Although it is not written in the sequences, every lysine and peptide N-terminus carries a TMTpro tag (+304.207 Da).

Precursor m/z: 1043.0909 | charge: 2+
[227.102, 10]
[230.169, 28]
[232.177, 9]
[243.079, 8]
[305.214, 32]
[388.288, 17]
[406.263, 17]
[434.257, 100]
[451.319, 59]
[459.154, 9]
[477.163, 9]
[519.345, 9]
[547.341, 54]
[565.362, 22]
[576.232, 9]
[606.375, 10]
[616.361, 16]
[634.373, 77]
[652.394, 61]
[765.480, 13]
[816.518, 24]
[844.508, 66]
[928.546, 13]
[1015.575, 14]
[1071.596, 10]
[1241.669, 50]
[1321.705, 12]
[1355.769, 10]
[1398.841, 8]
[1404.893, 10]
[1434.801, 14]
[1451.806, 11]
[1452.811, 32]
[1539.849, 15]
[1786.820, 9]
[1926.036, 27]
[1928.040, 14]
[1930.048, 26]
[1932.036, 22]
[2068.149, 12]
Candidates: {"ELSPLPESYLSNK": "99%"}
Modifications: only the fixed ones
Molecular formula: C82[13C]14H155N17[15N]4O29
Precursor error: +1.0 ppm
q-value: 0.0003
Taxon: Mus musculus
Explained peaks:
434.26	b1
634.37	b3
844.51	b5
652.39	y3
451.32	y1
547.34	b2
1241.67	y8
305.21	whole tag
816.52	a5
565.36	y2
406.26	a1
616.36	b3-H2O
1015.58	y6
765.48	y4
928.55	y5
1451.81	y10
227.10	int PE
606.38	a3
519.35	a2

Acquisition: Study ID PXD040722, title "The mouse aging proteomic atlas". This one is from Mus musculus. The sample: strain: C57BL/6J; genotype: wild type; mixed in run: ages 6, 15, 24 and 30 months. The digest was prepared with trypsin. Measured on Orbitrap Fusion Lumos.